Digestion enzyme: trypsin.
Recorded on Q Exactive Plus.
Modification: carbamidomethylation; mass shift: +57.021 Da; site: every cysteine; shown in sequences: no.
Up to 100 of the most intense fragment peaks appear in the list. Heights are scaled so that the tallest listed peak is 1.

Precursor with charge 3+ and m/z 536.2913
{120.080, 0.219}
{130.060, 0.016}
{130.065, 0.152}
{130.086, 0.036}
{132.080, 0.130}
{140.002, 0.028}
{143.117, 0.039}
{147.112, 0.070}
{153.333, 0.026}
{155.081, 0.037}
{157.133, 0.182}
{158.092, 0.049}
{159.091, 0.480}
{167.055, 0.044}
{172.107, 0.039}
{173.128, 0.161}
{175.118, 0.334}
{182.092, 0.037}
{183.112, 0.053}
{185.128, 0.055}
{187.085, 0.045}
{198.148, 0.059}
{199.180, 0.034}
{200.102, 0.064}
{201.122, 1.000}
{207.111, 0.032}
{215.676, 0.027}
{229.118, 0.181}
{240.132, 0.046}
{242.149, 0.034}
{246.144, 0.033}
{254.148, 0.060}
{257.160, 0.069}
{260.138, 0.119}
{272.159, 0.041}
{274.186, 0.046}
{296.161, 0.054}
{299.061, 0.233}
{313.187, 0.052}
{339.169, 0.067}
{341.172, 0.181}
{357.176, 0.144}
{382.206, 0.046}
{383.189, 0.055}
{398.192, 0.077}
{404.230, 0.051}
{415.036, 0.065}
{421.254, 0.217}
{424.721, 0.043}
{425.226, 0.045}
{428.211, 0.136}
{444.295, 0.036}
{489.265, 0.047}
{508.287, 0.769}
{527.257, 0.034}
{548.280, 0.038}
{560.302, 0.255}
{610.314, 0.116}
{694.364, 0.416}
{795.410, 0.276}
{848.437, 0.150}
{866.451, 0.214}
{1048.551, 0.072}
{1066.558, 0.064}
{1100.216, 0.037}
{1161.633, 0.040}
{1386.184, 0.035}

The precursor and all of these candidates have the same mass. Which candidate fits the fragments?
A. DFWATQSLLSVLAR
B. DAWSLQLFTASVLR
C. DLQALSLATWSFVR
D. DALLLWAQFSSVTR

Answer: C, DLQALSLATWSFVR. b and y ions matched: 1 for A, 1 for B, 11 for C and 1 for D.

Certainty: confident, 99%
Ion assignments: 120.080 (imm. F), 157.133 (internal-AL-CO), 158.092 (y_1-NH3+), 159.091 (imm. W), 172.107 (internal-QA-CO), 175.118 (y_1+), 185.128 (internal-AL), 200.102 (internal-QA), 201.122 (a_2+), 229.118 (b_2+), 242.149 (internal-LQ), 254.148 (internal-ALS-H2O), 257.160 (y_2-NH3+), 272.159 (internal-ALS), 274.186 (y_2+), 313.187 (internal-LQA), 339.169 (b_3-H2O+), 357.176 (b_3+), 404.230 (y_3-NH3+), 421.254 (y_3+), 424.721 (y_7-H2O++), 425.226 (y_7-H2O++ isotope), 428.211 (b_4+), 508.287 (y_4+), 610.314 (b_6-H2O+), 694.364 (y_5+), 795.410 (y_6+), 848.437 (y_7-H2O+), 866.451 (y_7+), 1048.551 (y_9-H2O+), 1066.558 (y_9+), 1161.633 (y_10-H2O+)